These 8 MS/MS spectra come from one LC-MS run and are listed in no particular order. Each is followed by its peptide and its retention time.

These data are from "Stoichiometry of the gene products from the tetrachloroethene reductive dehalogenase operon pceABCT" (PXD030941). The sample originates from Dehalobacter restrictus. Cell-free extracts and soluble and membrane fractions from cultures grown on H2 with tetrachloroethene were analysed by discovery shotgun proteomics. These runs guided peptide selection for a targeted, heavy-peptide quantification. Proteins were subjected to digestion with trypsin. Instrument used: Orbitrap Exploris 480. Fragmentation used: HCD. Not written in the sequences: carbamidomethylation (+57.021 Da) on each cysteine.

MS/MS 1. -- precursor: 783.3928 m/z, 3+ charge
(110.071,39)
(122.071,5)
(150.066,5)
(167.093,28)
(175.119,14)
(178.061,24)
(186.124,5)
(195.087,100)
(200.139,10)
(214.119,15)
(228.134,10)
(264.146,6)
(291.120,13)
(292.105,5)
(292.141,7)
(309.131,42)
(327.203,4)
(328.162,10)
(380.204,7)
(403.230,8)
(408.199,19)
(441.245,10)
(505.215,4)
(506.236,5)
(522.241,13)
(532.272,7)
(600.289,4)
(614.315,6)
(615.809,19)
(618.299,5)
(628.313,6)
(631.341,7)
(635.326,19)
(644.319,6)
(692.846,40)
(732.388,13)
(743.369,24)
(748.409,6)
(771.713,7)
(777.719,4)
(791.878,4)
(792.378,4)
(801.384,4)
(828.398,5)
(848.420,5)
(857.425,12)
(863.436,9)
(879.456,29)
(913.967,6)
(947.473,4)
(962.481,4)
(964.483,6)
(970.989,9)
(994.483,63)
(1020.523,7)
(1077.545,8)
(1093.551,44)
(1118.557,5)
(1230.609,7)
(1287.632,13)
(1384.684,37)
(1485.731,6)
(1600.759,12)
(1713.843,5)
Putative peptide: GHNVNIIDTPGHVDFTVEVER
Estimated confidence: 0.99
Peak labels: imm(H) at 110.07 | a2 at 167.09 | y1 at 175.12 | int. NV-CO at 186.12 | b2 at 195.09 | int. NI-CO at 200.14 | int. NV at 214.12 | int. NI at 228.13 | b3-H2O at 291.12 | b3-NH3 at 292.11 | int. PGH at 292.14 | b3 at 309.13 | int. VNI at 327.20 | int. NVN at 328.16 | a4 at 380.20 | y3 at 403.23 | b4 at 408.20 | int. NVNI at 441.25 | b5-NH3 at 505.22 | int. PGHVD at 506.24 | b5 at 522.24 | y4 at 532.27 | y5-NH3 at 614.32 | y10²⁺ at 615.81 | b6-NH3 at 618.30 | b12²⁺ at 628.31 | y5 at 631.34 | b6 at 635.33 | y11²⁺ at 644.32 | y12²⁺ at 692.85 | y6 at 732.39 | y13²⁺ at 743.37 | b7 at 748.41 | prec-NH3³⁺ at 777.72 | y14-H2O²⁺ at 791.88 | y14-H2O²⁺ 13C at 792.38 | y15-H2O²⁺ at 848.42 | y15²⁺ at 857.43 | b8 at 863.44 | y7 at 879.46 | y16²⁺ at 913.97 | y17-NH3²⁺ at 962.48 | b9 at 964.48 | y17²⁺ at 970.99 | y8 at 994.48 | y18²⁺ at 1020.52 | y19²⁺ at 1077.55 | y9 at 1093.55 | b11 at 1118.56 | y10 at 1230.61 | y11 at 1287.63 | y12 at 1384.68 | y13 at 1485.73 | y14 at 1600.76 | y15 at 1713.84
Retention time: 58.6 min

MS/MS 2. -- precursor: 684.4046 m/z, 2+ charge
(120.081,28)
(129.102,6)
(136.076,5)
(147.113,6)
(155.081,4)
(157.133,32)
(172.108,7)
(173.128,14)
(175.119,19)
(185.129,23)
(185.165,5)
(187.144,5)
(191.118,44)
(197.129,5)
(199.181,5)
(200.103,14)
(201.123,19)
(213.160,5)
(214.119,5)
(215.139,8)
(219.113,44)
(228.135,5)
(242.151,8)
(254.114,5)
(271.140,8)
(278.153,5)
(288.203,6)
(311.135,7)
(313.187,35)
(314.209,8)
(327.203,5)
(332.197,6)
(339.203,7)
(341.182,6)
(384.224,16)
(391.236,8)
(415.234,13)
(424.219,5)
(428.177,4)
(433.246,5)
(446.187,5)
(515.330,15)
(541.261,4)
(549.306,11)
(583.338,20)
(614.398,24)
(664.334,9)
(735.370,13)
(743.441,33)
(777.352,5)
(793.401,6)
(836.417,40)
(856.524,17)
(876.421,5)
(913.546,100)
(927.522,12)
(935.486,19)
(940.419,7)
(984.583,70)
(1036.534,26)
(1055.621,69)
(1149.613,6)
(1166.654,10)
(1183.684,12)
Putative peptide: ALQAAGLEVNLIR
Estimated confidence: 0.99
Peak labels: a2 at 157.13 | int. QA-CO at 172.11 | y1 at 175.12 | b2 at 185.13 | int. QA at 200.10 | int. VN at 214.12 | int. NL at 228.14 | int. LQ at 242.15 | int. QAA at 271.14 | y2 at 288.20 | b3 at 313.19 | int. VNL at 327.20 | b4 at 384.22 | y4 at 515.33 | y11-H2O²⁺ at 583.34 | y5 at 614.40 | y6 at 743.44 | y7 at 856.52 | y8 at 913.55 | y9 at 984.58 | y10 at 1055.62 | y11-NH3 at 1166.65 | y11 at 1183.68
Retention time: 63.7 min

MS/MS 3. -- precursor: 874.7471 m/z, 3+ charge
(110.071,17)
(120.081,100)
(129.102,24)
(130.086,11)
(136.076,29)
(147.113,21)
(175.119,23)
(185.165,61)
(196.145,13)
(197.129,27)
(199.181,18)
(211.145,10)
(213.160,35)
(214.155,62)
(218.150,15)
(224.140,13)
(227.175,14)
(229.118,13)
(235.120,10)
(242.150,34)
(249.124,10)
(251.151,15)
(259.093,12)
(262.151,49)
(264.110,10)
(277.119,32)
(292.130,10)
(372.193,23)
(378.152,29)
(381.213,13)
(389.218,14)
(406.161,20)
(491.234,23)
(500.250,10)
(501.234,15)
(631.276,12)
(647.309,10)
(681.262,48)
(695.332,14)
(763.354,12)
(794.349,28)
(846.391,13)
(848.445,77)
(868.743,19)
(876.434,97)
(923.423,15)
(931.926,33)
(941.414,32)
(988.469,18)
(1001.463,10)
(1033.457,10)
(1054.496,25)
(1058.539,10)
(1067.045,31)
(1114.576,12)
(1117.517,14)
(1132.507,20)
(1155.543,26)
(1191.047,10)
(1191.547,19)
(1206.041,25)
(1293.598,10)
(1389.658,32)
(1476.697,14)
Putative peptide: QLFEELGNSQSPHTLFIGCSDSR
Estimated confidence: 0.99
Peak labels: imm(H) at 110.07 | imm(F) at 120.08 | y1 at 175.12 | a2 at 214.16 | b2-H2O at 224.14 | int. PH at 235.12 | b2 at 242.15 | int. FE-CO at 249.12 | int. EE at 259.09 | y2 at 262.15 | int. FE at 277.12 | b3-NH3 at 372.19 | b3 at 389.22 | int. FEE at 406.16 | b4-H2O at 500.25 | b4-NH3 at 501.23 | b5 at 647.31 | y6 at 681.26 | y12²⁺ at 695.33 | y7 at 794.35 | y15²⁺ at 846.39 | prec-H2O³⁺ at 868.74 | y17-NH3²⁺ at 923.42 | y17²⁺ at 931.93 | y8 at 941.41 | y18²⁺ at 988.47 | b9-NH3 at 1001.46 | y9 at 1054.50 | y20²⁺ at 1117.52 | y10 at 1155.54 | y21²⁺ at 1191.05 | y21²⁺ 13C at 1191.55 | y12 at 1389.66 | y13 at 1476.70
Retention time: 63.6 min

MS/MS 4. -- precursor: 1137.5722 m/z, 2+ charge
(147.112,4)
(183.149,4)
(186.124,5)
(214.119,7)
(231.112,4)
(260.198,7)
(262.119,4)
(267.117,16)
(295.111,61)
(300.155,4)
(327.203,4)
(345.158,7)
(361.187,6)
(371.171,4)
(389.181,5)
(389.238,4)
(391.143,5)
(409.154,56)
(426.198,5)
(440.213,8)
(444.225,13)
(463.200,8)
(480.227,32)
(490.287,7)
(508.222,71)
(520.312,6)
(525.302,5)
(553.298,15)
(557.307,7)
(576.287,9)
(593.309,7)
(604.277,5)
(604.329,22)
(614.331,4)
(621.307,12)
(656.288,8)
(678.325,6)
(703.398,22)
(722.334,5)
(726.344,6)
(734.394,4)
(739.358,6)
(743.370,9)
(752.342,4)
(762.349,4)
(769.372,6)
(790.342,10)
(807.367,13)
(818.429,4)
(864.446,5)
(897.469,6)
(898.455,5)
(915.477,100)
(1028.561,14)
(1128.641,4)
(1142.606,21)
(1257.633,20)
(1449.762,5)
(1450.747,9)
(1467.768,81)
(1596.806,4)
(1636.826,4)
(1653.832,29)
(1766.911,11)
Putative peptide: M(ox)FNVLGEPIDNLPDVNTELK
Estimated confidence: 0.99
Peak labels: y1 at 147.11 | int. NV-CO at 186.12 | int. NV at 214.12 | b2-CH4SO at 231.11 | y2 at 260.20 | int. FN at 262.12 | a2 at 267.12 | b2 at 295.11 | int. LGE at 300.16 | int. NVL at 327.20 | b3-CH4SO at 345.16 | int. FNV at 361.19 | y3 at 389.24 | b3-H2O at 391.14 | b3 at 409.15 | int. PDVN at 426.20 | int. PIDN at 440.21 | b4-CH4SO at 444.23 | a4 at 480.23 | y4 at 490.29 | b4 at 508.22 | int. PIDNL at 553.30 | b5-CH4SO at 557.31 | a5 at 593.31 | b5-NH3 at 604.28 | y5 at 604.33 | b6-CH4SO at 614.33 | b5 at 621.31 | int. PDVNTE at 656.29 | b6 at 678.33 | y6 at 703.40 | y13²⁺ at 734.39 | b7-CH4SO at 743.37 | b7-NH3 at 790.34 | b7 at 807.37 | y7 at 818.43 | y8-H2O at 897.47 | y8-NH3 at 898.46 | y8 at 915.48 | y9 at 1028.56 | y10 at 1142.61 | y11 at 1257.63 | y13-H2O at 1449.76 | y13-NH3 at 1450.75 | y13 at 1467.77 | y14 at 1596.81 | y15 at 1653.83 | y16 at 1766.91
Retention time: 71.1 min

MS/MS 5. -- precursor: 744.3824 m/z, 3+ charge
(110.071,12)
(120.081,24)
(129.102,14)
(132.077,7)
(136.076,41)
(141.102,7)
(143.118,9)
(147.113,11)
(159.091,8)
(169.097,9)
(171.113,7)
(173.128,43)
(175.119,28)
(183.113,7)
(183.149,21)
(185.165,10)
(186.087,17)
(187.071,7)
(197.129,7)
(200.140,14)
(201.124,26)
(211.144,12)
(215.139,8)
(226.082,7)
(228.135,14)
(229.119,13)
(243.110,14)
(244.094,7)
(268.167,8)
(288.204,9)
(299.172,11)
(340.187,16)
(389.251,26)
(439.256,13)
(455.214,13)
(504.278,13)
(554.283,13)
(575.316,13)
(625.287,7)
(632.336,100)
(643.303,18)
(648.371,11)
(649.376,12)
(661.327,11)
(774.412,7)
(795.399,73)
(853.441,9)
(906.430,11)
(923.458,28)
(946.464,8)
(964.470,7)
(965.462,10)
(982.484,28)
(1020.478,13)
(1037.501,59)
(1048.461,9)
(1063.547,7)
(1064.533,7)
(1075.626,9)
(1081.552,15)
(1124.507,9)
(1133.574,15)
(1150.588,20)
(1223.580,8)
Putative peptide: SLGNGVDPIEVINQYGADTLR
Estimated confidence: 0.99
Peak labels: imm(Y) at 136.08 | int. LG-CO at 143.12 | int. LG at 171.11 | a2 at 173.13 | y1 at 175.12 | b2-H2O at 183.11 | int. PI-CO at 183.15 | int. AD at 187.07 | int. TL-H2O at 197.13 | int. IN-CO at 200.14 | b2 at 201.12 | int. PI at 211.14 | int. TL at 215.14 | int. IN at 228.14 | int. EV at 229.12 | int. NQ at 243.11 | int. GAD at 244.09 | y2 at 288.20 | int. PIE at 340.19 | y3 at 389.25 | int. PIEV at 439.26 | int. DPIE at 455.21 | y4 at 504.28 | y5 at 575.32 | y6 at 632.34 | b7 at 643.30 | y7 at 795.40 | b9 at 853.44 | y8-NH3 at 906.43 | y8 at 923.46 | b10-H2O at 964.47 | b10-NH3 at 965.46 | b10 at 982.48 | y9-NH3 at 1020.48 | y9 at 1037.50 | b11-H2O at 1063.55 | b11-NH3 at 1064.53 | b11 at 1081.55 | y10 at 1150.59
Retention time: 71.8 min

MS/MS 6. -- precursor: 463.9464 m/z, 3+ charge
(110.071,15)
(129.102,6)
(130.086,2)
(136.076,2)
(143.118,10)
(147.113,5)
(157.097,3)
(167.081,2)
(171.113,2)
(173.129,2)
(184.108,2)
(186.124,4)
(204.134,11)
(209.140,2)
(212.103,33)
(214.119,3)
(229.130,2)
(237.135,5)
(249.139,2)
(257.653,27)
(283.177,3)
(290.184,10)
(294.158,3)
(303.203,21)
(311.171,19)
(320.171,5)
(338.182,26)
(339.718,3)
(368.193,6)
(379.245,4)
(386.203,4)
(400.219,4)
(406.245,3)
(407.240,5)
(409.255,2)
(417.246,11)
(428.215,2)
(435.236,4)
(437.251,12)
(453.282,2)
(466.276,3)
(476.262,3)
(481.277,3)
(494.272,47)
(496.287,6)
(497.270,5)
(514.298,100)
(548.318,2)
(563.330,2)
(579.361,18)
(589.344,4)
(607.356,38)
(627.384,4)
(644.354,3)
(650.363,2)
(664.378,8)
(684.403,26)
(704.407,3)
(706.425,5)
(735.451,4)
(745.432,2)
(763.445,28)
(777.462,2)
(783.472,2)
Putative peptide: SLHVGIVGLPNVGK
Estimated confidence: 0.99
Peak labels: imm(H) at 110.07 | y1-H2O at 129.10 | y1-NH3 at 130.09 | int. GI-CO at 143.12 | y1 at 147.11 | int. VG at 157.10 | int. GI at 171.11 | a2 at 173.13 | int. PN-CO at 184.11 | y2-H2O at 186.12 | y2 at 204.13 | int. HV-CO at 209.14 | int. PN at 212.10 | int. NV at 214.12 | int. HV at 237.14 | y5-NH3²⁺ at 249.14 | y5²⁺ at 257.65 | int. HVG at 294.16 | y3 at 303.20 | int. PNV at 311.17 | b3-H2O at 320.17 | b3 at 338.18 | int. PNVG at 368.19 | y4-NH3 at 400.22 | int. LHVG at 407.24 | a4 at 409.26 | y4 at 417.25 | b4 at 437.25 | a5 at 466.28 | b5-H2O at 476.26 | b5 at 494.27 | y5-NH3 at 497.27 | y5 at 514.30 | a6 at 579.36 | b6-H2O at 589.34 | b6 at 607.36 | y6 at 627.38 | y7 at 684.40 | b7 at 706.43 | a8 at 735.45 | b8-H2O at 745.43 | b8 at 763.45 | y8 at 783.47
Retention time: 60.3 min

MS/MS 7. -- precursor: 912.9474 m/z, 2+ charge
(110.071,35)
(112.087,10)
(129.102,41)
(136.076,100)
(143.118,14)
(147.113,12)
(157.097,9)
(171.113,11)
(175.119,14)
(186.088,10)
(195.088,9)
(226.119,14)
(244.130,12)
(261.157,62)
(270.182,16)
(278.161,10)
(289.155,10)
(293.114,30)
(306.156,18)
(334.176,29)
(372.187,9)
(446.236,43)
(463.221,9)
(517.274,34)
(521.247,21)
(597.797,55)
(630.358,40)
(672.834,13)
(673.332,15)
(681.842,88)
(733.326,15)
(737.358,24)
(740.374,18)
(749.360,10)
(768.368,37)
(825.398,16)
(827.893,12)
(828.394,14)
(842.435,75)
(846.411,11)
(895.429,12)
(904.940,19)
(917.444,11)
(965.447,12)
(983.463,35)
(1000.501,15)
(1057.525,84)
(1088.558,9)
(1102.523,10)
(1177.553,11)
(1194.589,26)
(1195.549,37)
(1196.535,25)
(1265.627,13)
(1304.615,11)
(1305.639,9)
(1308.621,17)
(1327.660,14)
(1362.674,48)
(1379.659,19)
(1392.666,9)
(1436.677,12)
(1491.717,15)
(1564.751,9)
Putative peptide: GLYEPAHGSAPDIAGQNK
Estimated confidence: 0.99
Peak labels: imm(H) at 110.07 | y1-H2O at 129.10 | imm(Y) at 136.08 | a2 at 143.12 | y1 at 147.11 | b2 at 171.11 | int. GQ at 186.09 | int. HG at 195.09 | y2-NH3 at 244.13 | y2 at 261.16 | int. YE at 293.11 | int. PAH at 306.16 | b3 at 334.18 | y3-NH3 at 372.19 | y4 at 446.24 | b4 at 463.22 | y5 at 517.27 | int. PAHGSA at 521.25 | y12²⁺ at 597.80 | y6 at 630.36 | y14-H2O²⁺ at 672.83 | y14-NH3²⁺ at 673.33 | y14²⁺ at 681.84 | y15-H2O²⁺ at 737.36 | a7 at 740.37 | b7 at 768.37 | b8 at 825.40 | y16²⁺ at 827.89 | y16²⁺ 13C at 828.39 | y8 at 842.44 | b10-H2O at 965.45 | b10 at 983.46 | y10 at 1000.50 | y11 at 1057.53 | y12-NH3 at 1177.55 | y12 at 1194.59 | b12 at 1195.55 | y13 at 1265.63 | b13 at 1308.62 | y14 at 1362.67 | b14 at 1379.66 | b15 at 1436.68 | y15 at 1491.72 | b16 at 1564.75
Retention time: 47.6 min

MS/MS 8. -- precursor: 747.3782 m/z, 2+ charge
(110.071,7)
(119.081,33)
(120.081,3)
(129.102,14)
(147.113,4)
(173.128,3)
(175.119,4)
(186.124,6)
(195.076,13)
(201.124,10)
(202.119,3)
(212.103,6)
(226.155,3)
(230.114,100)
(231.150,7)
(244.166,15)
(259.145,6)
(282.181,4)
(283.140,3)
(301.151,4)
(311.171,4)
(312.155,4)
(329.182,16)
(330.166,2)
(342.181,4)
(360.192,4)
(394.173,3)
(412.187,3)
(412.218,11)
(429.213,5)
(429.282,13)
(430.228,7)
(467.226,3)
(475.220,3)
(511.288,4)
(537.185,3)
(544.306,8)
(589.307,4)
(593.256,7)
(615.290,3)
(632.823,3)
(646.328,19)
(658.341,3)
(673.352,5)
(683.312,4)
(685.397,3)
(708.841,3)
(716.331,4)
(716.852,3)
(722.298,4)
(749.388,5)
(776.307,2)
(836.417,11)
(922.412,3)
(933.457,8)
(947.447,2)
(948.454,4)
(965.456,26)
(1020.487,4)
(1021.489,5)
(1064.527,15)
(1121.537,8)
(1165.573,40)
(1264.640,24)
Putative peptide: TQVTVEYEDGKPK
Estimated confidence: 0.99
Peak labels: y1-H2O at 129.10 | y1 at 147.11 | int. VT-CO at 173.13 | int. GK at 186.12 | int. VT at 201.12 | a2 at 202.12 | b2-H2O at 212.10 | y2-H2O at 226.16 | b2 at 230.11 | y2 at 244.17 | int. DGK at 301.15 | b3-H2O at 311.17 | b3-NH3 at 312.16 | b3 at 329.18 | int. TVE at 330.17 | b4-H2O at 412.22 | y4 at 429.28 | b4 at 430.23 | b5-H2O at 511.29 | int. EYED at 537.19 | y5 at 544.31 | y11²⁺ at 632.82 | b6 at 658.34 | y6 at 673.35 | y7 at 836.42 | y8-H2O at 947.45 | y8 at 965.46 | y9 at 1064.53 | y10 at 1165.57 | y11 at 1264.64
Retention time: 41.1 min